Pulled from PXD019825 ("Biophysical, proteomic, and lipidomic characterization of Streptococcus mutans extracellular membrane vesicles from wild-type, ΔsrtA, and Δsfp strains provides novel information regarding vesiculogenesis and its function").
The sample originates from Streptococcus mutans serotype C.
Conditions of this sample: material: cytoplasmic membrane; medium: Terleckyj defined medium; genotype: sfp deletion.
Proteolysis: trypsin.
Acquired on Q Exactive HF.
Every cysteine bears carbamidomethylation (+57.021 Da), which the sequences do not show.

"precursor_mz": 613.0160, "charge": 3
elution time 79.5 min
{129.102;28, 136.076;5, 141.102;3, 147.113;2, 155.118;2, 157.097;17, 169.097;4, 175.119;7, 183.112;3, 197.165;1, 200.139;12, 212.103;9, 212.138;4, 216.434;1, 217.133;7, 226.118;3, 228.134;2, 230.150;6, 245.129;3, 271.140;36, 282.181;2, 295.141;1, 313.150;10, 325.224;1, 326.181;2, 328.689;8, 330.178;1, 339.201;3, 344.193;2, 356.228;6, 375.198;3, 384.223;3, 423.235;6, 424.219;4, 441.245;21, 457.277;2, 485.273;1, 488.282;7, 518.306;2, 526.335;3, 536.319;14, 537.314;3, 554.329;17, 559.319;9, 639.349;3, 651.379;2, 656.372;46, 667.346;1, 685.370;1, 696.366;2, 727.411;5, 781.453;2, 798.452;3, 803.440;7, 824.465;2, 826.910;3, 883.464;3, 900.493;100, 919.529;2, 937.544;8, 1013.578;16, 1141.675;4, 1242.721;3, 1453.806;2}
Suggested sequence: GVNIPNTKIPFPALAER
How sure: near certain, 99%
PTMs: none
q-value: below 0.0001
Stretches of unproven order: G1-V2, P5-N6, A15-E16
Peak assignments:
129.102 → a2
141.102 → PA-28 internal
157.097 → b2
169.097 → PA internal
175.119 → y1
200.139 → NI-28 internal
212.103 → PN internal
212.138 → TK-18 internal
217.133 → PF-28 internal
228.134 → NI internal
230.150 → TK internal
245.129 → PF internal
271.140 → b3
282.181 → PAL internal
295.141 → PNT-18 internal
313.150 → PNT internal
326.181 → NTK-18 internal
328.689 → y6^2+
344.193 → NTK internal
356.228 → a4
375.198 → y3
384.223 → b4
441.245 → PNTK internal
457.277 → NTKI internal
488.282 → y4
554.329 → PNTKI internal
559.319 → y5
639.349 → y6-17
651.379 → PNTKIP internal
656.372 → y6
696.366 → b7
727.411 → y13^2+
803.440 → y7
824.465 → b8
883.464 → y8-17
900.493 → y8
919.529 → b9-18
937.544 → b9
1013.578 → y9
1141.675 → y10
1242.721 → y11
1453.806 → y13